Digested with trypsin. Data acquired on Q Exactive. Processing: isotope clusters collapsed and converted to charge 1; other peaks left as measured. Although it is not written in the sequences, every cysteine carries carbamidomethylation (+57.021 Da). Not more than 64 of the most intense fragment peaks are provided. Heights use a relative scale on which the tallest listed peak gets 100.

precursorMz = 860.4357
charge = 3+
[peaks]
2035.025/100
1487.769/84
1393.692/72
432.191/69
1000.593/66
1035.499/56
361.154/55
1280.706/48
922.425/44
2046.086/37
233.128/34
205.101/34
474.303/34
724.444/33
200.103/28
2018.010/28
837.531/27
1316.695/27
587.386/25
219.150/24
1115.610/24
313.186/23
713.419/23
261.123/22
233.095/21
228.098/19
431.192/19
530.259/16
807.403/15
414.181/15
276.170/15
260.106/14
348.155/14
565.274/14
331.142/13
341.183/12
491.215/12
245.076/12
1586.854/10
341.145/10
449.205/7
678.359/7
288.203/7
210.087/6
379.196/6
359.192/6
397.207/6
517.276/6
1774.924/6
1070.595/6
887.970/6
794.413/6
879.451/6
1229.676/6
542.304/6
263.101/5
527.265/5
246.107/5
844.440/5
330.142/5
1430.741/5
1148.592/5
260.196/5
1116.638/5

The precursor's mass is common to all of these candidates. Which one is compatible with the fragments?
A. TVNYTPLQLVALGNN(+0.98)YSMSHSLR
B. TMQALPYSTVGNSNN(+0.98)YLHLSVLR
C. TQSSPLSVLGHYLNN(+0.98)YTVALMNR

Option B.

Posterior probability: 0.95
Peak annotations:
- 288.203: y2
- 474.303: y4
- 587.386: y5
- 724.444: y6
- 837.531: y7
- 1000.593: y8
- 1115.610: y9
- 1229.676: y10
- 1316.695: y11
- 1430.741: y12
- 1487.769: y13
- 844.440: y15^2
- 1774.924: y16
- 2035.025: y18
- 233.095: b2
- 361.154: b3
- 432.191: b4
- 879.451: y16-17^2
- 2018.010: y18-17
- 414.181: b4-18
- 527.265: b5-18
- 205.101: a2
- 200.103: int(QA)
- 233.128: int(PY-28)
- 260.106: int(MQ)
- 261.123: int(PY)
- 313.186: int(QAL)
- 330.142: int(PYS-18)
- 331.142: int(MQA)
- 348.155: int(PYS)
- 449.205: int(PYST)